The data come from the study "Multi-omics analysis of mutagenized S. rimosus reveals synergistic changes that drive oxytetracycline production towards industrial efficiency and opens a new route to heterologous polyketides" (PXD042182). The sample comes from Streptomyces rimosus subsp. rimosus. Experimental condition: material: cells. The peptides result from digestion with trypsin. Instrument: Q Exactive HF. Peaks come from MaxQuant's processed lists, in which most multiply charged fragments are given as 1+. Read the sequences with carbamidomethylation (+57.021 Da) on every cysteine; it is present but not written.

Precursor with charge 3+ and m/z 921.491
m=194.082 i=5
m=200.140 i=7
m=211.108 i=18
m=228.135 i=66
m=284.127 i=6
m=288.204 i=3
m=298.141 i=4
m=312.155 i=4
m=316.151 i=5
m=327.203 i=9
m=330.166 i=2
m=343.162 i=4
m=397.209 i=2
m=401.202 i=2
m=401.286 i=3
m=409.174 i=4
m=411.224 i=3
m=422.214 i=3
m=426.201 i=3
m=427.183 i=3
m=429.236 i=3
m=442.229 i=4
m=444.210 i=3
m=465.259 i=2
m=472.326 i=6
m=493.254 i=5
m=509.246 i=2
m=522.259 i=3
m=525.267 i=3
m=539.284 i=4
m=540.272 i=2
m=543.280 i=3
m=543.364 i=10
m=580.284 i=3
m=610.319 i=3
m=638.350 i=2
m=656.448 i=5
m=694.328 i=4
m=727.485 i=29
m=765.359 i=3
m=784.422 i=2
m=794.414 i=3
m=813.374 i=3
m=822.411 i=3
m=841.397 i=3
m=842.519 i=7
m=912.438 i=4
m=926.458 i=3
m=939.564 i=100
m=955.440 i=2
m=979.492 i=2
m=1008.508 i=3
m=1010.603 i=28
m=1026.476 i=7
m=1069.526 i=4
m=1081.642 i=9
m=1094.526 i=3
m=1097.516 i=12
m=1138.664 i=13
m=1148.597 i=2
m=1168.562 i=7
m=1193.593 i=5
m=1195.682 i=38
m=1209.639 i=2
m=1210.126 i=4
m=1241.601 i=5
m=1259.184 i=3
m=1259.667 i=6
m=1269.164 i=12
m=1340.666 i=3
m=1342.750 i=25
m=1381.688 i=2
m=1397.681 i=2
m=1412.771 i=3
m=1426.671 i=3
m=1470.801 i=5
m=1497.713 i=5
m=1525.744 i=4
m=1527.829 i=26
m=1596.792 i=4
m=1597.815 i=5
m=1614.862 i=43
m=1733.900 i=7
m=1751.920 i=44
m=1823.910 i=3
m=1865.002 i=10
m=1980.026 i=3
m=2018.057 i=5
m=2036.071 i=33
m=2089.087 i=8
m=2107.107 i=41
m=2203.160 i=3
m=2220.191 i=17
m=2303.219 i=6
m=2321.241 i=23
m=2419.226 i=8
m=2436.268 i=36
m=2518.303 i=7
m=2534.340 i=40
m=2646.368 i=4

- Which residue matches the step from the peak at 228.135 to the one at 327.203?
  Observed 99.068, residue mass 99.068, matched to valine (V).

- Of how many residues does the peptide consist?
  The peptide has 28 residues.

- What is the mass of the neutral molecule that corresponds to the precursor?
  The m/z less the proton mass (1.00728), all multiplied by 3, is 2761.451 Da.

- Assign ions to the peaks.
  939.564 y9
228.135 b2
1751.920 y18
1614.862 y17
2107.107 y22
1195.682 y13
2436.268 y25
2036.071 y21
727.485 y7
1010.603 y10
1527.829 y16
1342.750 y14
2321.241 y24
211.108 b2-NH3
2220.191 y23
1138.664 y12
543.364 y5
1865.002 y19
327.203 b3
1081.642 y11
2089.087 y22-H2O
2419.226 y25-NH3
2518.303 y26-NH3
200.140 a2
842.519 y8
1733.900 y18-H2O
1259.667 y26-NH3^2
2303.219 y24-H2O
472.326 y4
284.127 internal-APD
316.151 internal-VDT
656.448 y6
2018.057 y21-H2O
1470.801 y15
298.141 internal-VDT-H2O
1210.126 y25-NH3^2
539.284 internal-PDALAA
343.162 internal-QVD
442.229 b4
2646.368 y27-NH3
312.155 internal-DTL-H2O
2203.160 y23-NH3
401.286 y3
543.280 b5
429.236 internal-VDTL
1823.910 b19
288.204 y2
422.214 internal-GNLH
525.267 b5-H2O
444.210 internal-QVDT
1209.639 y25-H2O^2
638.350 b6-H2O
397.209 internal-PDAL
401.202 internal-DTLA
330.166 internal-DTL
784.422 b8
1148.597 b11

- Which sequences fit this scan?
  1) VQVDTLAGNLHSGQFGGAAPDALAALIR - secure, 99%

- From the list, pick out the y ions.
  y2, y3, y4, y5, y6, y7, y8, y9, y10, y11, y12, y13, y14, y15, y16, y17, y18, y19, y21, y22, y23, y24 and y25.

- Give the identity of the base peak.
  At m/z 939.564: y9, corresponding to the last 9 residues (PDALAALIR), charge 1+.